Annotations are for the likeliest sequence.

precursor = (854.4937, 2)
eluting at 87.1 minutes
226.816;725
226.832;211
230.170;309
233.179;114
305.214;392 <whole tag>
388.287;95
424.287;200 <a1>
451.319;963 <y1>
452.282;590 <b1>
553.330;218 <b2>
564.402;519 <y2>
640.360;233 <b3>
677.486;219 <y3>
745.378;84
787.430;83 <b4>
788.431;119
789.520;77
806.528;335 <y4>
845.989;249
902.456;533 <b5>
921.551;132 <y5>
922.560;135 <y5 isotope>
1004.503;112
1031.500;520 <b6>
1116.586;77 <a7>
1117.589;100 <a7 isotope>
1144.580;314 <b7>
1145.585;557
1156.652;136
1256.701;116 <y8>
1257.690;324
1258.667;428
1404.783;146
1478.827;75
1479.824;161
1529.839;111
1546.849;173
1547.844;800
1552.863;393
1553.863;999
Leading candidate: [TMTpro]-FTSFDELLK[TMTpro] - 99%
Modified residues: a TMTpro tag on the N-terminus and a TMTpro tag on K9 | Chemical formula: C68[13C]14H128N12[15N]4O22 | Calculated mass: 1706.9740 Da | Error: -0.7 ppm | Cleavages seen: 8 of 8 | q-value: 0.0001

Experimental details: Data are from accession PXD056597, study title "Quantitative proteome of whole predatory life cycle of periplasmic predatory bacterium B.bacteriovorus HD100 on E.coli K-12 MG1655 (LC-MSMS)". organism=Bdellovibrio bacteriovorus HD100. Recorded for this sample: strain: HD100 and K-12 MG1655; material: cell pellet; genotype: wild type; medium: Ca/HEPES buffer. Digestion: trypsin. Analysis was carried out on Orbitrap Fusion Lumos.